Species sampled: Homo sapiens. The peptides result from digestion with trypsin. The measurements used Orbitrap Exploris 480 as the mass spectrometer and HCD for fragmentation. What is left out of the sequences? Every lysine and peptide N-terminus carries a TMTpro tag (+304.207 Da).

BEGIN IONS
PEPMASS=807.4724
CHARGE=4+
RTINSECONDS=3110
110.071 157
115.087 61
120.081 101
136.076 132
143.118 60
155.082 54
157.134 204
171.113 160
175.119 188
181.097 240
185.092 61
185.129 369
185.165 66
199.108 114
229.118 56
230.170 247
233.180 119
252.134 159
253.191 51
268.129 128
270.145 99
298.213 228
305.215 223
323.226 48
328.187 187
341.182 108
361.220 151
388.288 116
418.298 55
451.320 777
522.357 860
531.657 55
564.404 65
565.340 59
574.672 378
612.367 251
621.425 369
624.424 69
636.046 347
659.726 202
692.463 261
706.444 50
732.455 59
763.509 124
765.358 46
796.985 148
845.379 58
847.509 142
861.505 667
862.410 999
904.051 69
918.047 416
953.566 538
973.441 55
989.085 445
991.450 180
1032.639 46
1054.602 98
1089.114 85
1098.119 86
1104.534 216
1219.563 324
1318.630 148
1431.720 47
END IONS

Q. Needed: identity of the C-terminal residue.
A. It is lysine (K).

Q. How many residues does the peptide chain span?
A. The peptide has 23 residues.

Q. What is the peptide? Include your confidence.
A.
1) RKGAILSEEELAAMSPTAAAVAK 0.99

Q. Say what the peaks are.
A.
522.357 y2+
451.320 y1+
861.505 b10++
953.566 b12++
989.085 b13++
918.047 b11++
574.672 b10+++
185.129 internal-AI
621.425 y3+
636.046 b12+++
692.463 y4+
612.367 b11+++
181.097 internal-PT-H2O
298.213 internal-AIL
305.215 tag ion
157.134 internal-AI-CO
659.726 b13+++
171.113 internal-AV
252.134 internal-PTA-H2O
796.985 b9++
199.108 internal-PT
341.182 internal-PTAA
270.145 internal-PTA
1054.602 b14++
1098.119 b15++
1089.114 b15-H2O++
624.424 b6++
185.092 internal-SP
143.118 internal-AV-CO
531.657 b9+++
1032.639 y8+

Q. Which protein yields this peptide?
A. Nucleoprotein TPR (TPR, P12270), residues 365 to 387.

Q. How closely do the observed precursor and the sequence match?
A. The mass error is +0.9 ppm, as the calculated m/z is 807.4717.